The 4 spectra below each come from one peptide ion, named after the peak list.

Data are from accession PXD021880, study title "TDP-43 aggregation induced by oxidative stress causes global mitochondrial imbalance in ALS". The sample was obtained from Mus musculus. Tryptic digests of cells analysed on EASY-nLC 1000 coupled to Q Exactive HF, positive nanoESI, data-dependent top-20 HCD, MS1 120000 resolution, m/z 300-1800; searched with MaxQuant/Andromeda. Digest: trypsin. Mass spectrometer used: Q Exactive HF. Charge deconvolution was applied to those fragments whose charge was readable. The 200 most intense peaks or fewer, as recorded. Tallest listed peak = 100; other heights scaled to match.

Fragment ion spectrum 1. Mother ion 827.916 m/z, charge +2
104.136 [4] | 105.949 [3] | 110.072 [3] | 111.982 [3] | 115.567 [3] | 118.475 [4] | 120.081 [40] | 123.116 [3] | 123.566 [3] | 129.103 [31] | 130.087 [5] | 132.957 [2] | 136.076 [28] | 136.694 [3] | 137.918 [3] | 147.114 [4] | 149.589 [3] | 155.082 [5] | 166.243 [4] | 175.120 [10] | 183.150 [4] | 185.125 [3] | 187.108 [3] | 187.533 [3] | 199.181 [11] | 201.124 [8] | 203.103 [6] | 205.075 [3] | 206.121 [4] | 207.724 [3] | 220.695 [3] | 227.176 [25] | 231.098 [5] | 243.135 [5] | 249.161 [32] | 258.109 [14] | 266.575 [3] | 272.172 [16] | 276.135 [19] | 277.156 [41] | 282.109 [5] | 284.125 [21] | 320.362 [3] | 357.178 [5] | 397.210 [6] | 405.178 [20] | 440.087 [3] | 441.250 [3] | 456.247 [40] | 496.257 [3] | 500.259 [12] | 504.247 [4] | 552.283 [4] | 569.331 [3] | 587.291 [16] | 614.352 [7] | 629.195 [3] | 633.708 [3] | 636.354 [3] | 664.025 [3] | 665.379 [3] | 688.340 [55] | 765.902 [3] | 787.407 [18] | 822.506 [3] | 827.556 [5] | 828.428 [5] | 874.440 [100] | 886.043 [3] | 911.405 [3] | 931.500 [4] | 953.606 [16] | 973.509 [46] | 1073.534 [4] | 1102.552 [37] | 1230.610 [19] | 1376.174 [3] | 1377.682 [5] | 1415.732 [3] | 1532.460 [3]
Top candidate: LYFQEVSVTSGGNPR picked at isotope +1
Estimated confidence: 0.99
Lower-ranked matches: -
Elemental formula: C73H112N20O24 | Protein's organism: Mus musculus
Interpreted peaks:
| m/z | ion |
|---|---|
| 120.081 | Imm-F |
| 136.076 | Imm-Y |
| 175.120 | y1 |
| 187.108 | internal-VS |
| 201.124 | internal-VT |
| 249.161 | a2 |
| 258.109 | internal-QE |
| 272.172 | y2 |
| 276.135 | internal-FQ |
| 277.156 | b2 |
| 357.178 | internal-QEV |
| 405.178 | internal-FQE |
| 500.259 | y5 |
| 504.247 | internal-FQEV |
| 552.283 | b4 |
| 587.291 | y6 |
| 688.340 | y7 |
| 787.407 | y8 |
| 874.440 | y9 |
| 973.509 | y10 |
| 1102.552 | y11 |
| 1230.610 | y12 |
| 1377.682 | y13 |

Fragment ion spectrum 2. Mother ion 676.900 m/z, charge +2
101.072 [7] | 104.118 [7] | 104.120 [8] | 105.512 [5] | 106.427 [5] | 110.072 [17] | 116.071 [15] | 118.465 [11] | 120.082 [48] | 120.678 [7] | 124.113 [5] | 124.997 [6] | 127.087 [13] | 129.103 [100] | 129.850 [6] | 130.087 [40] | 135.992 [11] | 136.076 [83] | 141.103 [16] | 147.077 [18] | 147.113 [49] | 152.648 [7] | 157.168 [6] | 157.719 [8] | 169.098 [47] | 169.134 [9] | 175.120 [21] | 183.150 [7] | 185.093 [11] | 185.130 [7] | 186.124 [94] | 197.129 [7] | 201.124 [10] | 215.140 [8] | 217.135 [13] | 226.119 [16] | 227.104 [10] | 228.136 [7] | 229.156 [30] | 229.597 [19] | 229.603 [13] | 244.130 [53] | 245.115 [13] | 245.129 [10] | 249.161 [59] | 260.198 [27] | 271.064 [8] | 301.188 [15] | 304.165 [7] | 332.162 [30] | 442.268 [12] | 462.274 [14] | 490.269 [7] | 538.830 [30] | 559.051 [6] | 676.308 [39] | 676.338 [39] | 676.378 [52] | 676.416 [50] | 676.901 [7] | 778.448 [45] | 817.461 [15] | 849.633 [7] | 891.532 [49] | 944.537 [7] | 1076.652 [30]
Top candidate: IYK(cam)IGQGYLIK
Estimated confidence: 0.90
Lower-ranked matches: -
Elemental formula: C65H105N15O16 | Protein's organism: Mus musculus
Interpreted peaks:
| m/z | ion |
|---|---|
| 101.072 | Imm-Q |
| 129.103 | y1-H2O |
| 130.087 | y1-NH3 |
| 136.076 | Imm-Y |
| 147.113 | y1 |
| 249.161 | a2 |
| 260.198 | y2 |
| 462.274 | b3 |
| 538.830 | y9 2+ |
| 676.901 | parent 2+ |
| 778.448 | y7 |
| 817.461 | b7 |
| 891.532 | y8 |
| 1076.652 | y9 |

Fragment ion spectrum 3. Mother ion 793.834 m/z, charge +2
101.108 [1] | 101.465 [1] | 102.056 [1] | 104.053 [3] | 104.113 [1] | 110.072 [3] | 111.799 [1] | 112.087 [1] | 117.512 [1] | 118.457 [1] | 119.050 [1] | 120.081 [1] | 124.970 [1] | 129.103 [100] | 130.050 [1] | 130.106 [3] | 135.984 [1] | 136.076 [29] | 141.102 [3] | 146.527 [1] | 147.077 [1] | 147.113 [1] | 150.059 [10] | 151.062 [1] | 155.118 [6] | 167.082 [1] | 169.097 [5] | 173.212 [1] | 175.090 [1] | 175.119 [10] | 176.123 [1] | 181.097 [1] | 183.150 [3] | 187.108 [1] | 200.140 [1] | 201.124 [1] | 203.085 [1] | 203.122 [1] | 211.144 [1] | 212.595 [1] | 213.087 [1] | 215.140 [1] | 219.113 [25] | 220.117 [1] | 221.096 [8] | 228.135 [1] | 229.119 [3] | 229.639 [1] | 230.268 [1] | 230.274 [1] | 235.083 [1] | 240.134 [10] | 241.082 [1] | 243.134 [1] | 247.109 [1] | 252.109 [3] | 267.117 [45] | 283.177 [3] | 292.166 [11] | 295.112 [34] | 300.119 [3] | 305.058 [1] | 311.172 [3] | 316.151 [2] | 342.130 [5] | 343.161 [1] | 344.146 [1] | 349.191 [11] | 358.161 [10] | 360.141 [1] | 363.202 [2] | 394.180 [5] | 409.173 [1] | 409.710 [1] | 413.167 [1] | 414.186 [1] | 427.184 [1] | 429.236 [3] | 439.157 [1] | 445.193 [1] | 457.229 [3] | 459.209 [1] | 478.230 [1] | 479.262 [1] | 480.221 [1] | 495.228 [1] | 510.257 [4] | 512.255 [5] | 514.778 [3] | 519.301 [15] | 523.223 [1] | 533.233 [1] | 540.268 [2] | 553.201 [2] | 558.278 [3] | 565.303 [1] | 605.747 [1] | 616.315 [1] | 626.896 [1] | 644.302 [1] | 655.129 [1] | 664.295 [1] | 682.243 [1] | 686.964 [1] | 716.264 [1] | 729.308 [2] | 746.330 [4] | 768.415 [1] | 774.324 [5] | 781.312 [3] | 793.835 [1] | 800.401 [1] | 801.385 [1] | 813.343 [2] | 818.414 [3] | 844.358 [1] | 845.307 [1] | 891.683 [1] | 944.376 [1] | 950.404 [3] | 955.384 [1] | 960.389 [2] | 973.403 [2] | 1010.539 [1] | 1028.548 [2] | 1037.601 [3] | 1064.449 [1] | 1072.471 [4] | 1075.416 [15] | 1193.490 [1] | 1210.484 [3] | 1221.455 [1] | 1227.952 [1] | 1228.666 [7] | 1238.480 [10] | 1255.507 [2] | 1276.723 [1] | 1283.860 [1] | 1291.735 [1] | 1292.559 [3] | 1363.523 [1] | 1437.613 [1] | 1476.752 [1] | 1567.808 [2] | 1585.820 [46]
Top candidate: YMVENHGEDYKAM
Estimated confidence: 0.99
Lower-ranked matches: -
Elemental formula: C68H99N17O23S2 | Protein's organism: Mus musculus
Interpreted peaks:
| m/z | ion |
|---|---|
| 101.108 | Imm-K |
| 102.056 | Imm-E |
| 104.053 | Imm-M |
| 110.072 | Imm-H |
| 136.076 | Imm-Y |
| 150.059 | y1 |
| 151.062 | y1 13C |
| 203.085 | y2-H2O |
| 221.096 | y2 |
| 267.117 | a2 |
| 295.112 | b2 |
| 343.161 | internal-VEN |
| 349.191 | y3 |
| 363.202 | internal-YKA |
| 394.180 | b3 |
| 439.157 | internal-HGED |
| 478.230 | internal-DYKA |
| 480.221 | internal-VENH |
| 495.228 | y4-NH3 |
| 512.255 | y4 |
| 523.223 | b4 |
| 746.330 | a6 |
| 774.324 | b6 |
| 793.835 | parent 2+ |
| 813.343 | y7 |
| 950.404 | y8 |
| 960.389 | b8 |
| 1064.449 | y9 |
| 1075.416 | b9 |
| 1193.490 | y10 |
| 1210.484 | a10 |
| 1221.455 | b10-NH3 |
| 1238.480 | b10 |
| 1292.559 | y11 |
| 1437.613 | b12 |

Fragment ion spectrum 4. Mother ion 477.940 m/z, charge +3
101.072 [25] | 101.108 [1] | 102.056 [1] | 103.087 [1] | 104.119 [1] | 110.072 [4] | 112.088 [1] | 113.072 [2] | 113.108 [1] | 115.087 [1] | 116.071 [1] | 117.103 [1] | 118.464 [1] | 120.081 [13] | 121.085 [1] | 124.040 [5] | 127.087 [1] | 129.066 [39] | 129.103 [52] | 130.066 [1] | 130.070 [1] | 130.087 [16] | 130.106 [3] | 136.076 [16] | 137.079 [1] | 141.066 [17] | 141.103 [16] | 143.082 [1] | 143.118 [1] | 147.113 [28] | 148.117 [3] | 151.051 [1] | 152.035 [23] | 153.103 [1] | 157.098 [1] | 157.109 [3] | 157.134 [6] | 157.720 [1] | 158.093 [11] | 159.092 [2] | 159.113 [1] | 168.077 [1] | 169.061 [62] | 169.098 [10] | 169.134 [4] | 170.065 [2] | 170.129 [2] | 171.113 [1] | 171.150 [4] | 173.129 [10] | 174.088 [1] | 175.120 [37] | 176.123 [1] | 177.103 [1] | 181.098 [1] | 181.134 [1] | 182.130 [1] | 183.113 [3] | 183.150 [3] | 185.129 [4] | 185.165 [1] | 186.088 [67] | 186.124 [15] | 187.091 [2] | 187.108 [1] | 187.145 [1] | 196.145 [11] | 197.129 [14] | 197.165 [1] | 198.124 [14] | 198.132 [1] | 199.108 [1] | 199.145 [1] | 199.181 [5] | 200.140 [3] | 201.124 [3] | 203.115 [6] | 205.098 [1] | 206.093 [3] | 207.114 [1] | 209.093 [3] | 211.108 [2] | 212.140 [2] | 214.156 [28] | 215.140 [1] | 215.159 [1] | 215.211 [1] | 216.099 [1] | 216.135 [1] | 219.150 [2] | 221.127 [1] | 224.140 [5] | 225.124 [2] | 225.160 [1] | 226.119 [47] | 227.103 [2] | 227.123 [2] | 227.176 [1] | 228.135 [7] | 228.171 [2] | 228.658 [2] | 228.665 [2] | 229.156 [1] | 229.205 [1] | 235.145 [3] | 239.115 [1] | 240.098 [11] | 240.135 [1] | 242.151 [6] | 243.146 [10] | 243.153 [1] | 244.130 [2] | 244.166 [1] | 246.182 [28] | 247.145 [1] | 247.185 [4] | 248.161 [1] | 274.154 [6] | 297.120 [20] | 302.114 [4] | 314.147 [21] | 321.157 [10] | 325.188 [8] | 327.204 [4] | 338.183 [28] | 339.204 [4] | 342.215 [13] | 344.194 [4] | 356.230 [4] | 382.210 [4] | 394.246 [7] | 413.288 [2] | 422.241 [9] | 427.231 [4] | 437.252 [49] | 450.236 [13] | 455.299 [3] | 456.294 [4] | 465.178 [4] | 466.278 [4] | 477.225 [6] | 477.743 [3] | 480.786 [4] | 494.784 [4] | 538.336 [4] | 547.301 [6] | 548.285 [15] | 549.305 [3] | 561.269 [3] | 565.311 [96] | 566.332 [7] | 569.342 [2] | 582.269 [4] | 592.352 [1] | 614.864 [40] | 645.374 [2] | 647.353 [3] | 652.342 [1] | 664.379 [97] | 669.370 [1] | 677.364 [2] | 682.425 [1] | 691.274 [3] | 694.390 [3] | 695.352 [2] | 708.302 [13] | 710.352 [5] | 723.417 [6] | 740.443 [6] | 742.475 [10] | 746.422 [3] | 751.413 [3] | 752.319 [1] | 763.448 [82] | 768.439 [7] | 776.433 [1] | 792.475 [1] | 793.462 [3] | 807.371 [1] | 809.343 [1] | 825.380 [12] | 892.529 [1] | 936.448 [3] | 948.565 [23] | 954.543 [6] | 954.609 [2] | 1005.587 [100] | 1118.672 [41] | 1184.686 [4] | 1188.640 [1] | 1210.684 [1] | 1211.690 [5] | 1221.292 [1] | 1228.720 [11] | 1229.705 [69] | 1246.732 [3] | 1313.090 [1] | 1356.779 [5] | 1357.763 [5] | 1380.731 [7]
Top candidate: GQQIGK(cam)VVQVYR
Estimated confidence: 0.90
Lower-ranked matches: -
Elemental formula: C63H106N20O18
Interpreted peaks:
| m/z | ion |
|---|---|
| 101.072 | Imm-Q |
| 112.088 | Imm-R-NH3 |
| 136.076 | Imm-Y |
| 137.079 | Imm-Y 13C |
| 143.118 | internal-IG-CO |
| 157.109 | y1-H2O |
| 158.093 | a2 |
| 168.077 | b2-H2O |
| 169.061 | b2-NH3 |
| 170.065 | b2-NH3 13C |
| 171.113 | internal-IG |
| 171.150 | internal-VV-CO |
| 175.120 | y1 |
| 176.123 | y1 13C |
| 186.088 | b2 |
| 187.091 | b2 13C |
| 199.145 | internal-VV |
| 200.140 | internal-VQ-CO |
| 214.156 | internal-QI-CO |
| 215.159 | internal-QI-CO 13C |
| 228.135 | internal-VQ |
| 242.151 | internal-QI |
| 243.146 | internal-GK(cam) |
| 243.153 | internal-QI 13C |
| 297.120 | b3-NH3 |
| 314.147 | b3 |
| 321.157 | y2-NH3 |
| 327.204 | internal-VVQ |
| 338.183 | y2 |
| 342.215 | internal-GK(cam)V |
| 356.230 | internal-IGK(cam) |
| 427.231 | b4 |
| 437.252 | y3 |
| 455.299 | internal-IGK(cam)V |
| 466.278 | y7-NH3 2+ |
| 494.784 | y8-NH3 2+ |
| 547.301 | y4-H2O |
| 548.285 | y4-NH3 |
| 565.311 | y4 |
| 647.353 | y5-NH3 |
| 652.342 | b6-NH3 |
| 664.379 | y5 |
| 669.370 | b6 |
| 740.443 | a7 |
| 746.422 | y6-NH3 |
| 751.413 | b7-NH3 |
| 763.448 | y6 |
| 768.439 | b7 |
| 948.565 | y7 |
| 1005.587 | y8 |
| 1118.672 | y9 |
| 1229.705 | y10-NH3 |
| 1246.732 | y10 |
| 1357.763 | y11-NH3 |